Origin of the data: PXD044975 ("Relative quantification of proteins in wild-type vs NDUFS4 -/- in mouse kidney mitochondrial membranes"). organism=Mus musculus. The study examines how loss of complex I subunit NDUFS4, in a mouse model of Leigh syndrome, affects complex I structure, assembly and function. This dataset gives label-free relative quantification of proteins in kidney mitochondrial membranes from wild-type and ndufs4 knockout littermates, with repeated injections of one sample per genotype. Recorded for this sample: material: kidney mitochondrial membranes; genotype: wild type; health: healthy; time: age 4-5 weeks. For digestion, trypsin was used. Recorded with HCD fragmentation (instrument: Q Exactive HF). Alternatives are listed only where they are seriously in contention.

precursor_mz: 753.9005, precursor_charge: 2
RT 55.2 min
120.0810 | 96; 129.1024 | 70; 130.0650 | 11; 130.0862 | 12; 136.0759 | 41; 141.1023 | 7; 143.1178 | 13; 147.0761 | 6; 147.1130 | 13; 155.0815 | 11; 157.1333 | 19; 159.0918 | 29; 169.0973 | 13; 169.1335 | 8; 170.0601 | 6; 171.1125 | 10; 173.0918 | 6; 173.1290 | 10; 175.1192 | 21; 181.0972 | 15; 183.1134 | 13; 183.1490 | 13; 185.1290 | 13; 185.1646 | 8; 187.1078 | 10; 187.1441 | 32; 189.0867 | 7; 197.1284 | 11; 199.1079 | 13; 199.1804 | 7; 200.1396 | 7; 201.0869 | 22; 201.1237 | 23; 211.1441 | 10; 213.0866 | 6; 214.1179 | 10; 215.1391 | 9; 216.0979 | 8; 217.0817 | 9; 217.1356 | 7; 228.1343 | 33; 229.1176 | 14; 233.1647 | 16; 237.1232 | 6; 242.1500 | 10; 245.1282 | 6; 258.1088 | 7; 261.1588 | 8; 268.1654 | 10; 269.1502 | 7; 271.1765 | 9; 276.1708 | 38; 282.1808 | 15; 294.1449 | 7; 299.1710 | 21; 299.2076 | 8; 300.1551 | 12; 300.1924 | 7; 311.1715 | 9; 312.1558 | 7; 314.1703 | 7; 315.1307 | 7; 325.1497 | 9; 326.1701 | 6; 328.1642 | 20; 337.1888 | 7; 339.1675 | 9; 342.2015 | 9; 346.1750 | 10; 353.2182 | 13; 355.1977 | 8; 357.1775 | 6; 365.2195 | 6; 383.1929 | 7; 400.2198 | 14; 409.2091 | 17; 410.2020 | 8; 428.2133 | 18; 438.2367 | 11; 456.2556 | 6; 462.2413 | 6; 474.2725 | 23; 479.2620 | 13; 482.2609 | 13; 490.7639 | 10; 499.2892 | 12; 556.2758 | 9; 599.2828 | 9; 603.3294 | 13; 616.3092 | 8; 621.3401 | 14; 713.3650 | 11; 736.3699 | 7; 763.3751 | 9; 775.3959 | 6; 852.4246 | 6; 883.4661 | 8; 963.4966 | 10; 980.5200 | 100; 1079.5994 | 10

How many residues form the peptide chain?
It has 15 residues.

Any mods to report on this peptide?
No, there is none to report.

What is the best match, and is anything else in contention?
* GGLAEVPGLSFNFAK	secure

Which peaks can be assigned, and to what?
120.08 F immonium; 129.10 y1-H2O; 130.09 y1-NH3; 147.11 y1; 200.14 a3; 201.12 y2-NH3; 228.13 b3; 242.15 internal GLA; 268.17 internal PGL; 271.18 a4; 299.17 b4; 300.16 internal AEV; 314.17 internal LAE; 326.17 internal EVP; 355.20 internal PGLS; 365.22 y3; 383.19 internal EVPG; 400.22 a5; 410.20 b5-H2O; 428.21 b5; 479.26 y4; 490.76 y9 2+; 616.31 internal PGLSFN; 713.37 y6; 883.47 y8; 963.50 y9-NH3; 980.52 y9; 1079.60 y10

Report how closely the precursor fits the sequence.
Error -0.9 ppm vs. calculated m/z 753.9012.

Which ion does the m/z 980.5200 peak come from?
You are looking at y9 at m/z 980.5200, which corresponds to the last 9 residues (PGLSFNFAK), charge 1+.

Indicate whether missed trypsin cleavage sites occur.
No, none.